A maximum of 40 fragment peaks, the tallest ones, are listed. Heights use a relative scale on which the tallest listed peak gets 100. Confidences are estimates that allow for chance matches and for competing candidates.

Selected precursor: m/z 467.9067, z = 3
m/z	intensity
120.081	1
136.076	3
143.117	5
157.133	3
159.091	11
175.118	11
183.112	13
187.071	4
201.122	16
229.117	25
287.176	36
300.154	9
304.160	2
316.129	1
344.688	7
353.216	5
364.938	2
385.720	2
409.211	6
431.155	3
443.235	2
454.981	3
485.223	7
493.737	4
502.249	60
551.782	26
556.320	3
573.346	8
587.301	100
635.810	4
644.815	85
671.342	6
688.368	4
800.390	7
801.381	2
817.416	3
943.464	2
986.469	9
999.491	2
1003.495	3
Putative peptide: LDAVWEDIRER (confidence 0.99)
Modified residues: none
Molecular formula: C61H96N18O20
Monoisotopic mass: 1400.7048 Da
Intensity explained: 90%
Cleavages seen: 9 of 10
Protein's organism: Homo sapiens
Observed mass: 1400.698 Da
Stretches of unproven order: I8-R9
Fragment assignments: imm. W (159.09), y1 (175.12), DA internal (187.07), a2 (201.12), b2 (229.12), y4^2 (287.18), b3 (300.15), y2 (304.16), WE internal (316.13), y5^2 (344.69), y6^2 (409.21), WED internal (431.16), y3-NH3 (443.24), y7-NH3^2 (493.74), y7^2 (502.25), y8^2 (551.78), y4-NH3 (556.32), y4 (573.35), y9^2 (587.30), y10-H2O^2 (635.81), y10^2 (644.82), y5-NH3 (671.34), y5 (688.37), y6-NH3 (800.39), y6 (817.42), y7-NH3 (986.47), y7 (1003.50)

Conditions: This sample is of Homo sapiens origin. Fragmentation was carried out by HCD.